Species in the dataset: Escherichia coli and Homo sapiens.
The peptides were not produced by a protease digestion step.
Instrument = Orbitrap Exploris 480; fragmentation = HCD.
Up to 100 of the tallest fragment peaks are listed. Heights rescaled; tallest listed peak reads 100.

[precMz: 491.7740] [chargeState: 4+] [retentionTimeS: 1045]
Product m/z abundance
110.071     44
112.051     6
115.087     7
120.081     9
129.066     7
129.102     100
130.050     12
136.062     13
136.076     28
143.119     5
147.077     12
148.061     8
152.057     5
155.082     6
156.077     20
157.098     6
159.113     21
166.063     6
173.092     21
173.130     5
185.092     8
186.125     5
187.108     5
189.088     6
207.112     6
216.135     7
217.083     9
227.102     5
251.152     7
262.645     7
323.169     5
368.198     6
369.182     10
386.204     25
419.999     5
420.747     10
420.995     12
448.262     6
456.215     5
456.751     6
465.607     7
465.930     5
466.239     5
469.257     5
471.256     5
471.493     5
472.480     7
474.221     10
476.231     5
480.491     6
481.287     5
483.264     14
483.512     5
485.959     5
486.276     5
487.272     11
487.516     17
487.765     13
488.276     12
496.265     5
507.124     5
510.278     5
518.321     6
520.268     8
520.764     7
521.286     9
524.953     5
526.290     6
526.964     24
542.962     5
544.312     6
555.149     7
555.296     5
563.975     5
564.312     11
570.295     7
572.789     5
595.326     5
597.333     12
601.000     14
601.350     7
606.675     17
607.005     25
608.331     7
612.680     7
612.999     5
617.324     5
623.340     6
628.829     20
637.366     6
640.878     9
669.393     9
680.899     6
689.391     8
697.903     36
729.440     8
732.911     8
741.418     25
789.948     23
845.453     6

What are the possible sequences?
KGAEPSGGAARGPVGKRLQQ
Certainty: firm

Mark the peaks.
147.077 y1 +Q
544.312 y4 +RLQ
729.440 y6 +GK
640.878 y12++
669.393 y13++ +G
697.903 y14++ +G
465.607 y14+++
741.418 y15++ +S
789.948 y16++ +P
526.964 y16+++
186.125 b2 +KG
386.204 b4 +AE
483.264 b5 +P
570.295 b6 +S
520.268 b12++
526.290 b17+++
606.675 b19+++ +LQ
129.066 y1-H2O
130.050 y1-NH3
689.391 y14-NH3++
732.911 y15-NH3++
845.453 y17-H2O++
120.081 b3-H2O++
368.198 b4-H2O
369.182 b4-NH3
185.092 b4-NH3++
487.272 precursor-H2O++++
487.516 precursor-NH3++++
487.765 precursor-NH3++++ M+1
607.005 b19+++ M+1

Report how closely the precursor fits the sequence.
The calculated m/z is 491.7751, so the error is -2.2 ppm.

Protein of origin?
Ubiquitin-conjugating enzyme E2 C (UBE2C, O00762, Homo sapiens), residues 18 to 37.